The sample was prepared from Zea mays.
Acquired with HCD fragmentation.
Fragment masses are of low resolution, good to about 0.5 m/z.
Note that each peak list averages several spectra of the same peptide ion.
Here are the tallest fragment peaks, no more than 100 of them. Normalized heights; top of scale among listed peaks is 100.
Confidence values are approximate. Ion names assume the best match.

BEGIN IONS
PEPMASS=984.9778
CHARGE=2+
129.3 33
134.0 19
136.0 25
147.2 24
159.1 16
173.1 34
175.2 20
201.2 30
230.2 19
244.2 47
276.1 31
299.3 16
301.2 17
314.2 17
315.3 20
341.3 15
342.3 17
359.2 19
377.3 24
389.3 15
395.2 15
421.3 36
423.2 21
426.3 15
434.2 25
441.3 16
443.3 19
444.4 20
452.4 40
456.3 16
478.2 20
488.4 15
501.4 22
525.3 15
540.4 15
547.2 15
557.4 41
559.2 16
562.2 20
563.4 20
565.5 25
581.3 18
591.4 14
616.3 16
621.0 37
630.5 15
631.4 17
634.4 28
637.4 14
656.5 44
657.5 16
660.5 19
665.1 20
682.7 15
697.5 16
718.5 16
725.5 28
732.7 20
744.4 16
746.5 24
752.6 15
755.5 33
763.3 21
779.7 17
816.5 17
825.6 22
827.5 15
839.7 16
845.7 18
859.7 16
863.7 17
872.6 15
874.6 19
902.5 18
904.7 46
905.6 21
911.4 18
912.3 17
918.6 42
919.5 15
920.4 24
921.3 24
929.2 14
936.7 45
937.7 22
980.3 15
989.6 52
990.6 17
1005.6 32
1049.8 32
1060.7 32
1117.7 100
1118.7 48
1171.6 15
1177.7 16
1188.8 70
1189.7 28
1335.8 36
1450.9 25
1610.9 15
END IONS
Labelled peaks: y1+ +K = 147.2, y2+ +P = 244.2, y3+ +A = 315.3, y4+ +Q = 443.3, y5+ +N = 557.4, y6+ +V = 656.5, y7+ +V = 755.5, y8+ +Y = 918.6, y9+ +A = 989.6, y10+ +A = 1060.7, y11+ +G = 1117.7, y12+ +A = 1188.8, y13+ +F = 1335.8, y14+ +D = 1450.9, y15+ +C(cam) = 1610.9, b2+ +SI = 201.2, b4+ +GT = 359.2, b6+ +C(cam)D = 634.4, y4-NH3+ = 426.3, y5-NH3+ = 540.4, b4-H2O+ = 341.3, b5-H2O+ = 501.4, b6-H2O+ = 616.3, b7-H2O+ = 763.3, a2+ = 173.1, a3+ = 230.2, Imm-Y = 136.0, y6+ iso1 = 657.5, y8+ iso1 = 919.5, y9+ iso1 = 990.6, y11+ iso1 = 1118.7, y12+ iso1 = 1189.7
Likeliest peptide: SIGTC(cam)DFAGAAYVVNQAPK
Estimated confidence: 0.99
Calculated monoisotopic mass: 1967.9411 Da | Share of listed intensity explained: 41% | Bond coverage: 16 of 18 | Order taken from the database: S1-I2, G3-T4